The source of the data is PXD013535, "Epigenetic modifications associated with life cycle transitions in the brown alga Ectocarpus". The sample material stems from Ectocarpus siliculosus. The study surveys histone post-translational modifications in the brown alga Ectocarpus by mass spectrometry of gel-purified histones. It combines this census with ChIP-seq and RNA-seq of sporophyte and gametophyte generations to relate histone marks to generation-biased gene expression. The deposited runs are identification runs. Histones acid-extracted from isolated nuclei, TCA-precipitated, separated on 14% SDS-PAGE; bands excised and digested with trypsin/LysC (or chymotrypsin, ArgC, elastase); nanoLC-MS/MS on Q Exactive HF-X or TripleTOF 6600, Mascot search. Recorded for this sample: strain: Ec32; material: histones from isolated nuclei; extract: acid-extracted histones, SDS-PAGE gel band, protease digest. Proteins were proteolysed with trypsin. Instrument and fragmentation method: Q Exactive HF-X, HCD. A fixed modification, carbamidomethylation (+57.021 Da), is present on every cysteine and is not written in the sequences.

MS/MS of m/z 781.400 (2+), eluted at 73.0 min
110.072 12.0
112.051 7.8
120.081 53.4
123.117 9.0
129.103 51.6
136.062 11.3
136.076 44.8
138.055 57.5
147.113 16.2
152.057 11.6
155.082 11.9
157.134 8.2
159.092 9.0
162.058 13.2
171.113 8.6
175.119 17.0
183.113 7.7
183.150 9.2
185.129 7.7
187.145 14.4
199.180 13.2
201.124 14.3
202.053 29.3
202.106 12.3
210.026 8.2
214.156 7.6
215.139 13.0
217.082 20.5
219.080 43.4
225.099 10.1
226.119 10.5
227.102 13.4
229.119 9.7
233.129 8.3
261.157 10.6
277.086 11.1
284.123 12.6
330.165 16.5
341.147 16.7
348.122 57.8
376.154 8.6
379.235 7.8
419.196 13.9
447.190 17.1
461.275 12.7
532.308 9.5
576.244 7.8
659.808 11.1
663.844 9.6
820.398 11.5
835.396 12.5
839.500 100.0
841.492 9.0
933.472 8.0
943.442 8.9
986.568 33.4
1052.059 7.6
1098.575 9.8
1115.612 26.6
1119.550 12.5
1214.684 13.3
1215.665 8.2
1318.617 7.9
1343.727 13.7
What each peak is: immonium F = 120.081 | y1-18 = 129.103 | y1 = 147.113 | b2-64 = 155.082 | b2 = 219.080 | y2 = 261.157 | b3-64 = 284.123 | b3 = 348.122 | int(M(+15.99)EV) = 376.154 | int(PPLA) = 379.235 | a4 = 419.196 | b4 = 447.190 | y4 = 461.275 | y5 = 532.308 | b5 = 576.244 | y12-17^2 = 663.844 | y8 = 839.500 | y9 = 986.568 | y10-17 = 1098.575 | y10 = 1115.612 | y11 = 1214.684 | y12 = 1343.727
Best hit: AM(+15.99)EVEFPPLASLNK
Reliability: firm, 99%
Formula: C70H112N16O22S
Explained intensity: 49%
From protein: DUF1995 domain-containing protein (Esi_0071_0071, D7G642)
Species: Ectocarpus siliculosus
Measured neutral mass: 1560.785 Da
Stretches of unproven order: A1-M2, P7-L9, S11-L12